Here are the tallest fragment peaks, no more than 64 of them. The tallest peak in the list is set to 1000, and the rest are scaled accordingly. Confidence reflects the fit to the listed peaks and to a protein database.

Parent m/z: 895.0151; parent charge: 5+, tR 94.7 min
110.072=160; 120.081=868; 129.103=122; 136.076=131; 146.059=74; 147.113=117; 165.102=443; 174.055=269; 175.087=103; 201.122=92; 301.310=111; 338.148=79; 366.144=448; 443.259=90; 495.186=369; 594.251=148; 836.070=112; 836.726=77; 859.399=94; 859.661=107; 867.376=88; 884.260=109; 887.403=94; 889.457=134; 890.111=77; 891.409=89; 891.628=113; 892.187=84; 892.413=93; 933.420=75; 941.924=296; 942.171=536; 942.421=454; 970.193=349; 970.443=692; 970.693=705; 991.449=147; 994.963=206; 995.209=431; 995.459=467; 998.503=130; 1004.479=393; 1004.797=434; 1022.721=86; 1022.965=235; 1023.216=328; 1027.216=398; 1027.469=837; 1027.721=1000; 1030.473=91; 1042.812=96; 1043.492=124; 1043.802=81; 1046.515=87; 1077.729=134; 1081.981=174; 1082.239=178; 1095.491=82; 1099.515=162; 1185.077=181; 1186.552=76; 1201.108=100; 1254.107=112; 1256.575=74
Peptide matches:
- FW[Dioxidation]EVISDEHGIDPTGSYHGDSDLQLERINVYYNEAAGNK: 40%
- other: 60%
Peaks accounted for:
immonium F: 120.081
b2: 366.144
y27+++: 1004.479
b3: 495.186
y21++: 1185.077
y30+++: 1099.515
immonium H: 110.072
b4: 594.251
immonium Y: 136.076
y1-H2O: 129.103
y1: 147.113
y22+++: 836.070
y28+++: 1042.812
precursor-H2O^5: 891.409
y18-H2O++: 1046.515
a2: 338.148

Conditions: This sample is of Mus musculus origin. Recorded for this sample: strain: C57BL/10J; extract: SDS lysate, MED FASP LysC and trypsin digest. Proteins were digested with trypsin. The instrument was Q Exactive HF, and the fragmentation method was HCD.